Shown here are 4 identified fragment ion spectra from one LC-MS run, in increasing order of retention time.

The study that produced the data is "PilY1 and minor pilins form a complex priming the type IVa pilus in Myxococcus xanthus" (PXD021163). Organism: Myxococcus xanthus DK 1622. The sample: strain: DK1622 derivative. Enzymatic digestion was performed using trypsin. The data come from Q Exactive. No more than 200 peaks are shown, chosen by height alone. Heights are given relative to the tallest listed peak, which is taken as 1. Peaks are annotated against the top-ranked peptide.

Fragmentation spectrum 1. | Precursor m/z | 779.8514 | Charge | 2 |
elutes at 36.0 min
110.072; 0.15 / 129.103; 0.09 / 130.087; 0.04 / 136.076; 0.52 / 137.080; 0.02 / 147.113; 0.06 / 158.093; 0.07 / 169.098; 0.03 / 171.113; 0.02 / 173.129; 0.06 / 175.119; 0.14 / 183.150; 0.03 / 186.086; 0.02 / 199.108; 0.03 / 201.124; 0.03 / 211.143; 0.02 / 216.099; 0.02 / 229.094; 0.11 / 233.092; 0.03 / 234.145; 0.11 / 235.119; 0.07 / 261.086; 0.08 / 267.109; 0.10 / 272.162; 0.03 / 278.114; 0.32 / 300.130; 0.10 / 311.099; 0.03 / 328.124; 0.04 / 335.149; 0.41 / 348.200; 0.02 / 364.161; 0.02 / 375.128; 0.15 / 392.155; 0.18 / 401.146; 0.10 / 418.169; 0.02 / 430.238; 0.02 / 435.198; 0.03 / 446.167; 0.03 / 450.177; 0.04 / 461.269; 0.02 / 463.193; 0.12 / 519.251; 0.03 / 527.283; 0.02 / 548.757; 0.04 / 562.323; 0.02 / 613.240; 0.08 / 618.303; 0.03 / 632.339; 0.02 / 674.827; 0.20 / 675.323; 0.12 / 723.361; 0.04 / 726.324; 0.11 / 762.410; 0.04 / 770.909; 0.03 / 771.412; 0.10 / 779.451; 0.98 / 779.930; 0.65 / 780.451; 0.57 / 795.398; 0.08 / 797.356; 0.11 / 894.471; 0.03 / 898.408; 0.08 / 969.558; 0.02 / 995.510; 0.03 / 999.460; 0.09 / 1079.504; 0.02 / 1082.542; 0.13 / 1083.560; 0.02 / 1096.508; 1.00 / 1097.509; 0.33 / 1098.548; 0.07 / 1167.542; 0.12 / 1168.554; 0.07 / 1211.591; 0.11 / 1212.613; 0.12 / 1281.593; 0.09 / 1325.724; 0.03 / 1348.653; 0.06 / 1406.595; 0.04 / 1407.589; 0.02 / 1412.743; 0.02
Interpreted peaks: 175.119 y1, 335.149 y2, 450.177 y3, 613.240 y4, 726.324 y5, 797.356 y6, 898.408 y7, 999.460 y8, 1096.508 y9, 548.757 y9^2+, 1167.542 y10, 1281.593 y11, 278.114 b2, 392.155 b3, 463.193 b4, 158.093 y1-NH3, 261.086 b2-NH3, 375.128 b3-NH3, 446.167 b4-NH3, 364.161 a3, 435.198 a4, 169.098 AP internal, 171.113 PT-CO internal, 186.086 NA internal, 199.108 PT internal, 229.094 NN internal, 300.130 NNA internal, 136.076 immonium Y, 137.080 immonium Y iso1, 1097.509 y9 iso1, 1168.554 y10 iso1
Call: YNNAPTTALYDC[Carbamidomethyl]R (90%)
Theoretical neutral mass: 1557.6882 Da
Matched intensity: 49%
Neutral mass: 1557.688 Da
Looks chimeric with: LPHESTVYLGDTAR, 2+, precursor 779.90. Ions: 211.143 b2, 348.200 b3, 519.251 y5, 632.339 y6, 795.398 y7, 894.471 y8, 995.510 y9, 1082.542 y10, 1211.591 y11, 1348.653 y12

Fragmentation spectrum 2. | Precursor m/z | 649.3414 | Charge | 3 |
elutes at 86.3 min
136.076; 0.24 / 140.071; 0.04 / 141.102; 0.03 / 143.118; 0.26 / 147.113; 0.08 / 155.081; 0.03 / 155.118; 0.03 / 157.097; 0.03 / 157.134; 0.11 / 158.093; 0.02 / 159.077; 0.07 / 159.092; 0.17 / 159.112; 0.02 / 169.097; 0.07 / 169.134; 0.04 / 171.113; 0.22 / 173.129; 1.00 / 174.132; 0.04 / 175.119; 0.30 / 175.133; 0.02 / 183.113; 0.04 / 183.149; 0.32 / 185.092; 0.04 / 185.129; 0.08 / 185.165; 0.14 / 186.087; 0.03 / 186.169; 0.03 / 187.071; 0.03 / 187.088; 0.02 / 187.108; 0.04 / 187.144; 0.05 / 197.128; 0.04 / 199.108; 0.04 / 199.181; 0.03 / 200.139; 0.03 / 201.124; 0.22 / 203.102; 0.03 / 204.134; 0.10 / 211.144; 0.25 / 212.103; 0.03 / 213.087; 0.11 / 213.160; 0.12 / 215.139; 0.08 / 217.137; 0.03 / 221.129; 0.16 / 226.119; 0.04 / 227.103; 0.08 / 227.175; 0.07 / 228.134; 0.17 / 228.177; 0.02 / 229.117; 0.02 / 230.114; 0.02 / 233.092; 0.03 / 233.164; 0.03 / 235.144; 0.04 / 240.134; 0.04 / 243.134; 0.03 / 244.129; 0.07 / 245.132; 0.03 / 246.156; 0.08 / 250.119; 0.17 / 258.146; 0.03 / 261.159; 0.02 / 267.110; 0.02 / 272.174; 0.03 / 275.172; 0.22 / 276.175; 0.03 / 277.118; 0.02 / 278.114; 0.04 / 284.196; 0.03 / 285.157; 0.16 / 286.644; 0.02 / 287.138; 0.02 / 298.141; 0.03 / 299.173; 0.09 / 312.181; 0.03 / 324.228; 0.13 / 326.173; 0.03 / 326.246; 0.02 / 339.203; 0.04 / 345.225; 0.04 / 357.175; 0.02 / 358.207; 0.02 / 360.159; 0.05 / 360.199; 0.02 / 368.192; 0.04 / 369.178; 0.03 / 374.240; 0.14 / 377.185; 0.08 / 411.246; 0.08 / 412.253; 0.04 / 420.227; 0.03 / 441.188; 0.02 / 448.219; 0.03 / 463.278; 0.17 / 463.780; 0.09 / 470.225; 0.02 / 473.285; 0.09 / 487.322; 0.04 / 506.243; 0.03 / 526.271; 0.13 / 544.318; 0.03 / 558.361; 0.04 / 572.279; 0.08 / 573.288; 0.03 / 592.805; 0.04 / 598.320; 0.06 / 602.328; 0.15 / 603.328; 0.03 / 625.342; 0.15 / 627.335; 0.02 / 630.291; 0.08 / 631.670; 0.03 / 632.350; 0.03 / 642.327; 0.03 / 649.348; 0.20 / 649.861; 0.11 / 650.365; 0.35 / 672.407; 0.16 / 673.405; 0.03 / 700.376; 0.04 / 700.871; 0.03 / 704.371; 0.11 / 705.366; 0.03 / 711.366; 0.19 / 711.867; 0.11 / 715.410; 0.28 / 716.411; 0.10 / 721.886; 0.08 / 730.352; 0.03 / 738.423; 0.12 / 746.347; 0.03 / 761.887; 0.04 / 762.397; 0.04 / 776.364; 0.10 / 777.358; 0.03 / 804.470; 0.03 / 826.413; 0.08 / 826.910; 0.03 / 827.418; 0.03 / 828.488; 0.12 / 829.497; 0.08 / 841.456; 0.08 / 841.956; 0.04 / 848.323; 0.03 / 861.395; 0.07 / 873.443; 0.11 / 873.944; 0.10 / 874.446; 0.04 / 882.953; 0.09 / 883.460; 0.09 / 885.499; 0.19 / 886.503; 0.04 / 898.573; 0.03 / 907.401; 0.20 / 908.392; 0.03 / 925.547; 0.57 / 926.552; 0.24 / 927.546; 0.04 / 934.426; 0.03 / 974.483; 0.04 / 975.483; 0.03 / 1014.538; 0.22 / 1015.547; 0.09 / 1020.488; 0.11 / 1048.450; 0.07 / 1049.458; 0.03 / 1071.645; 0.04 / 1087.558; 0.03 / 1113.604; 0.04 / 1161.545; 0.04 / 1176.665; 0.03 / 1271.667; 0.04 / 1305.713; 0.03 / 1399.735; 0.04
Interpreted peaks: 147.113 y1, 204.134 y2, 275.172 y3, 374.240 y4, 487.322 y5, 558.361 y6, 672.407 y7, 898.573 y9, 1176.665 y11, 1305.713 y12, 721.886 y13^2+, 873.443 y16^2+, 201.124 b2, 258.146 b3, 1048.450 b9, 730.352 b13^2+, 187.108 y2-NH3, 841.456 y16-CH4SO^2+, 183.113 b2-H2O, 240.134 b3-H2O, 173.129 a2, 228.134 VAG internal, 284.196 ALV internal, 299.173 LNA internal, 412.253 LLNA internal, 441.188 GM[Oxidation]VH internal, 136.076 immonium Y, 174.132 a2 iso1, 276.175 y3 iso1, 673.405 y7 iso1, 841.956 y16-CH4SO^2+ iso1, 873.944 y16^2+ iso1, 874.446 y16^2+ iso2, 1049.458 b9 iso1
Call: TVGM[Oxidation]VHEYDLLNALVAGK (99%)
Theoretical neutral mass: 1944.9979 Da
Matched intensity: 25%
Source protein: Cystathionine beta-synthase (MXAN_2041, Q1DAQ3)
Neutral mass: 1945.002 Da

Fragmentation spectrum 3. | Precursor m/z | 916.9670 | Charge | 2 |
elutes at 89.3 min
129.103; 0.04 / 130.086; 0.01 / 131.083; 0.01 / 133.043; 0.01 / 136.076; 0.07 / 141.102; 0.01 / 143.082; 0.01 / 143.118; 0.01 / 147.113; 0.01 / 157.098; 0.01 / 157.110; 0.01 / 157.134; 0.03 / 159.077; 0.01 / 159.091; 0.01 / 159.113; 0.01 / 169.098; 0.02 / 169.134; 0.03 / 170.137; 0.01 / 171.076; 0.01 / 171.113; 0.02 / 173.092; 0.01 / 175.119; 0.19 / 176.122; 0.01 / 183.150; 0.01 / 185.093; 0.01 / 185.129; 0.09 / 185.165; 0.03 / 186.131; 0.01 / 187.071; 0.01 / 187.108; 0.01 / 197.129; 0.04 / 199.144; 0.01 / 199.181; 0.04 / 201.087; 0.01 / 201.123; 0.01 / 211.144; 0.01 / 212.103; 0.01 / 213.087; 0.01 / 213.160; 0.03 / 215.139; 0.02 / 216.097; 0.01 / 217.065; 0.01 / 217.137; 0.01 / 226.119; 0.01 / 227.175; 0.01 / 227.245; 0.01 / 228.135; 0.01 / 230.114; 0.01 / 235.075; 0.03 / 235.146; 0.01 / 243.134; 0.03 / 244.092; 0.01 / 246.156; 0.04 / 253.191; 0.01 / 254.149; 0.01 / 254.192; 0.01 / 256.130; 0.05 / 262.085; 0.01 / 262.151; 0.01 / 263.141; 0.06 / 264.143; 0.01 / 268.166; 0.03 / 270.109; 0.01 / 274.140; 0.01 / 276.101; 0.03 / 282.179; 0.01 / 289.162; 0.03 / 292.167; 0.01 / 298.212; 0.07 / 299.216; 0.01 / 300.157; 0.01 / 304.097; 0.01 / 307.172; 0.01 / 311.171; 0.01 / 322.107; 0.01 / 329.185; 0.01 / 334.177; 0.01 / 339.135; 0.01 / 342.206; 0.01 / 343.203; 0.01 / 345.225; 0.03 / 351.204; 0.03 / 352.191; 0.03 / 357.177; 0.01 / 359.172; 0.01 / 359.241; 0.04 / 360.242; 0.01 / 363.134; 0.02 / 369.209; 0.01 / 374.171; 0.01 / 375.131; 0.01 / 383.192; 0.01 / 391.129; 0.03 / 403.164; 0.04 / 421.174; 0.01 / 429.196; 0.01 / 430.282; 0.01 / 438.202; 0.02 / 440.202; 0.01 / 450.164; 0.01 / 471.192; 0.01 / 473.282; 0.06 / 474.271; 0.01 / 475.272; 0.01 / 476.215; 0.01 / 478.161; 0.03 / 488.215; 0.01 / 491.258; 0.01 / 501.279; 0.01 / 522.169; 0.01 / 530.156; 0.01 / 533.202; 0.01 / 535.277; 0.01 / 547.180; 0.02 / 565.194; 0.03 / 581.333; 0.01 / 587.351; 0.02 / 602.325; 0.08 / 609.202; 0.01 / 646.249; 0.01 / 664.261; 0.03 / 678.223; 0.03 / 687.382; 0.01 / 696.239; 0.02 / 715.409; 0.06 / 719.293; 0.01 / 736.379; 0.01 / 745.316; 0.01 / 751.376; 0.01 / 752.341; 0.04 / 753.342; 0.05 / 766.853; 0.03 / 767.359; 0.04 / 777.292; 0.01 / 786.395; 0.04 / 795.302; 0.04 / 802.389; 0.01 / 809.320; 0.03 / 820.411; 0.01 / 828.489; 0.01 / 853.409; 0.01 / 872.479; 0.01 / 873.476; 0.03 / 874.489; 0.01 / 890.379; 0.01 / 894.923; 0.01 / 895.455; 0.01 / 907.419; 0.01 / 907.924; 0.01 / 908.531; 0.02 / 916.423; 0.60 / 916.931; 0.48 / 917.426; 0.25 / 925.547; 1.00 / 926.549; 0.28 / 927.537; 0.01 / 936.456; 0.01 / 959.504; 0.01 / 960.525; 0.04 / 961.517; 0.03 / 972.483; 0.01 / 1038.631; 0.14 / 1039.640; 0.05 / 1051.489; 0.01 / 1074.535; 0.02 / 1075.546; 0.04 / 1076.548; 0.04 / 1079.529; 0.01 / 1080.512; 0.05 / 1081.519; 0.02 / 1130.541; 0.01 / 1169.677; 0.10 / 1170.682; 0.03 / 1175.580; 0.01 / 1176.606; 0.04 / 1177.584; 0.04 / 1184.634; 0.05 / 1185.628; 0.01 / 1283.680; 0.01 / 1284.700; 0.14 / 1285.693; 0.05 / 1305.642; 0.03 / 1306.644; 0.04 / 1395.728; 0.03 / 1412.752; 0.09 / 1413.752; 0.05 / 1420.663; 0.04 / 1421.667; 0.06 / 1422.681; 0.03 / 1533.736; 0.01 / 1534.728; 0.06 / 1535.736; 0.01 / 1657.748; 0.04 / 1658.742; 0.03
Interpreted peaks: 175.119 y1, 246.156 y2, 345.225 y3, 473.282 y4, 602.325 y5, 715.409 y6, 828.489 y7, 925.547 y8, 1038.631 y9, 1169.677 y10, 1284.700 y11, 1412.752 y12, 187.108 b2, 274.140 b3, 421.174 b4, 664.261 b6, 795.302 b7, 157.110 y1-H2O, 1395.728 y12-NH3, 169.098 b2-H2O, 256.130 b3-H2O, 357.177 b4-CH4SO, 403.164 b4-H2O, 646.249 b6-H2O, 777.292 b7-H2O, 890.379 b8-H2O, 159.113 a2, 143.118 VA-CO internal, 171.113 VA internal, 183.150 IP-CO internal, 199.181 LL-CO internal, 211.144 IP internal, 215.139 LE-CO internal, 216.097 QD-CO internal, 217.065 SM[Oxidation]-H2O internal, 227.175 LL internal, 228.135 QV internal, 235.075 SM[Oxidation] internal, 243.134 LE internal, 244.092 QD internal, 276.101 M[Oxidation]Q internal, 304.097 SSM[Oxidation]-H2O internal, 322.107 SSM[Oxidation] internal, 363.134 SM[Oxidation]Q internal, 375.131 QDM internal, 391.129 M[Oxidation]QD internal, 450.164 SSM[Oxidation]Q internal, 478.161 SM[Oxidation]QD internal, 488.215 QDMI internal, 522.169 M[Oxidation]QDM internal, 581.333 PLLEQ internal, 176.122 y1 iso1, 926.549 y8 iso1, 1039.640 y9 iso1, 1170.682 y10 iso1, 1285.693 y11 iso1, 1413.752 y12 iso1
Call: VSSM[Oxidation]QDMIPLLEQVAR (99%)
Theoretical neutral mass: 1831.9172 Da
Matched intensity: 44%
Source protein: Chaperonin GroEL 1 (groEL1, Q1D3Y5)
Neutral mass: 1831.919 Da

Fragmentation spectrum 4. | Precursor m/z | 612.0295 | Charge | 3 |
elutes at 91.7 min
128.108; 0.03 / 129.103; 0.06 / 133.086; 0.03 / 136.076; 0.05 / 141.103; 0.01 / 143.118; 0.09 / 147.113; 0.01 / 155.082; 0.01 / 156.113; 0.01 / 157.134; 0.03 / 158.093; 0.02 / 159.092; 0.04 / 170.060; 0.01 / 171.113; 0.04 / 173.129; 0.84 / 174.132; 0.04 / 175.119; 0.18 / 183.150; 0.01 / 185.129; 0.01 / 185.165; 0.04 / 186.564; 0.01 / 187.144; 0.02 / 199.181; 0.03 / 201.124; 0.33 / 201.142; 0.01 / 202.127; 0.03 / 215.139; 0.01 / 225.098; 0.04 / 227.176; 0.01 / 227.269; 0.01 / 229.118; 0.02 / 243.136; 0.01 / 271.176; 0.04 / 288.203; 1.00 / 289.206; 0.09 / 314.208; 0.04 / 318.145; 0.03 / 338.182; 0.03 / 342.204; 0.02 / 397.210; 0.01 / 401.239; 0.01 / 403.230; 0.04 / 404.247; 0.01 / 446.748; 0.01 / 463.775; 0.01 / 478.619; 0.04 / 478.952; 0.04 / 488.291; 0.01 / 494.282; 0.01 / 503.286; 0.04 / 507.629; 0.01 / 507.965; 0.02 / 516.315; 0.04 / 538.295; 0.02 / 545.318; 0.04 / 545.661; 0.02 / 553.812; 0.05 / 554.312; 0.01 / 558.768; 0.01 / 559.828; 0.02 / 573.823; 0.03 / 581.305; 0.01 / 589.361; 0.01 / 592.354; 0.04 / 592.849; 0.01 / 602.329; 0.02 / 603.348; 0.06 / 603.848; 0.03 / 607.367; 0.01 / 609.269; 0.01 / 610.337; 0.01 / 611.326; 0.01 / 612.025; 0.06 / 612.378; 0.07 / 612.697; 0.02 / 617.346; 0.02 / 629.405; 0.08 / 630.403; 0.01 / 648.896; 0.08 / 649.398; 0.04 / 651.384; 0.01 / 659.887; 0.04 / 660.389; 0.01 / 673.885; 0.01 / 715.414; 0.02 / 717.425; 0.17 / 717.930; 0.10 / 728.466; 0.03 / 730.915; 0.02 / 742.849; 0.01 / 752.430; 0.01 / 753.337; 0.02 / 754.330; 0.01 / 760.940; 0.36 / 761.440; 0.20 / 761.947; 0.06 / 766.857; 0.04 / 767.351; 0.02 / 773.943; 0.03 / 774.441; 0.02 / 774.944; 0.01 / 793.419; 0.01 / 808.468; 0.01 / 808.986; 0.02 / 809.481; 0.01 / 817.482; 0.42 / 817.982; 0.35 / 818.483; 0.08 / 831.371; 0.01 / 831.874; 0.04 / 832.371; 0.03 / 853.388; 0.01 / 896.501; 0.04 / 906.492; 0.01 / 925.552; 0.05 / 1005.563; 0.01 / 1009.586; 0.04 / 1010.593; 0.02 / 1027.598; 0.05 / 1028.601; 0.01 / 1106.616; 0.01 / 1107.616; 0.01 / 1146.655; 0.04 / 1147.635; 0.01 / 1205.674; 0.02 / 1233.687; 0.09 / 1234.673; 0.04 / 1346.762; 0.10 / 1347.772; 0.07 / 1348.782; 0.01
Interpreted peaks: 175.119 y1, 288.203 y2, 403.230 y3, 516.315 y4, 629.405 y5, 728.466 y6, 1027.598 y9, 592.354 y10^2+, 648.896 y11^2+, 717.425 y12^2+, 760.940 y13^2+, 507.629 y13^3+, 817.482 y14^2+, 201.124 b2, 314.208 b3, 401.239 b4, 538.295 b5, 651.384 b6, 404.247 b7^2+, 488.291 b9^2+, 1106.616 b10, 553.812 b10^2+, 1205.674 b11, 603.348 b11^2+, 659.887 b12^2+, 773.943 b14^2+, 158.093 y1-NH3, 271.176 y2-NH3, 1009.586 y9-H2O, 752.430 y13-NH3^2+, 173.129 a2, 199.181 IL-CO internal, 225.098 SH internal, 227.176 IL internal, 229.118 LD internal, 338.182 LSH internal, 342.204 LLD internal, 494.282 SHIR internal, 174.132 a2 iso1, 202.127 b2 iso1, 289.206 y2 iso1, 507.965 y13^3+ iso1, 554.312 b10^2+ iso1, 603.848 b11^2+ iso1, 630.403 y5 iso1, 649.398 y11^2+ iso1, 660.389 b12^2+ iso1, 717.930 y12^2+ iso1, 761.440 y13^2+ iso1, 761.947 y13^2+ iso2, 774.441 b14^2+ iso1, 774.944 b14^2+ iso2, 817.982 y14^2+ iso1, 818.483 y14^2+ iso2, 1010.593 y9-H2O iso1, 1028.601 y9 iso1, 1107.616 b10 iso1
Call: SILSHIRPAMVLLDLR (99%)
Theoretical neutral mass: 1833.0659 Da
Matched intensity: 74%
Source protein: histidine kinase (MXAN_3290, Q1D784)
Neutral mass: 1833.067 Da